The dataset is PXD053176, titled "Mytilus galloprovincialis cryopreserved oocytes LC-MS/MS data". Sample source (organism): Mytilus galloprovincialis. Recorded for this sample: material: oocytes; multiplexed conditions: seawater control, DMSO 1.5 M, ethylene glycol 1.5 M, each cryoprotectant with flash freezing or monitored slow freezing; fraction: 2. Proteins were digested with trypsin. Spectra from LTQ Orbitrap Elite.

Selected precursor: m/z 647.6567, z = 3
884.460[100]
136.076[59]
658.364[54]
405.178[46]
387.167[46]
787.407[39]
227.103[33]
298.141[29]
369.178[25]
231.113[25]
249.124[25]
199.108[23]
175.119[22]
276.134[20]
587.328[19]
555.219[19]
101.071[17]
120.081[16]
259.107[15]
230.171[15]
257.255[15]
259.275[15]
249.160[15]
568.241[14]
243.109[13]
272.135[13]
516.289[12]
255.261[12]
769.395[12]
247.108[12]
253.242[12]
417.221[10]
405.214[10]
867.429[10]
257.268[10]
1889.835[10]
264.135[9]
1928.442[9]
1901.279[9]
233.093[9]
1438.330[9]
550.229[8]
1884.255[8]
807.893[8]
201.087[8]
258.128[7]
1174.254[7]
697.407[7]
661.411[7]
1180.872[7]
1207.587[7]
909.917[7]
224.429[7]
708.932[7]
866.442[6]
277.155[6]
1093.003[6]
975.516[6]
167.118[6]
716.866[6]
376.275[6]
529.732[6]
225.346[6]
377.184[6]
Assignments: 175.119 [y1 +R], 417.221 [y3 +QN], 516.289 [y4 +V], 587.328 [y5 +A], 658.364 [y6 +A], 787.407 [y7 +E], 884.460 [y8 +P], 405.178 [b3 +EFQ], 568.241 [b4 +Y], 272.135 [y2-17], 769.395 [y7-18], 866.442 [y8-18], 867.429 [y8-17], 259.107 [b2-18], 387.167 [b3-18], 550.229 [b4-18], 249.124 [a2], 377.184 [a3], 199.108 [int PE-28], 201.087 [int EA], 227.103 [int PE], 243.109 [int QN], 249.160 [int YI-28], 276.134 [int FQ], 277.155 [int YI], 298.141 [int PEA], 369.178 [int PEAA], 405.214 [int QYI], 101.071 [immonium Q], 120.081 [immonium F], 136.076 [immonium Y]
Match: EFQYIYNVPEAAVQNR
Certainty: firm, 99%
Next best: n/a
Modifications: none | Chemical formula: C88H129N23O27 | Share of listed intensity explained: 70% | Bond coverage: 9 of 15 | Protein: Uncharacterized protein (MGAL_10B050894, A0A8B6H2S7) | Location: 173-188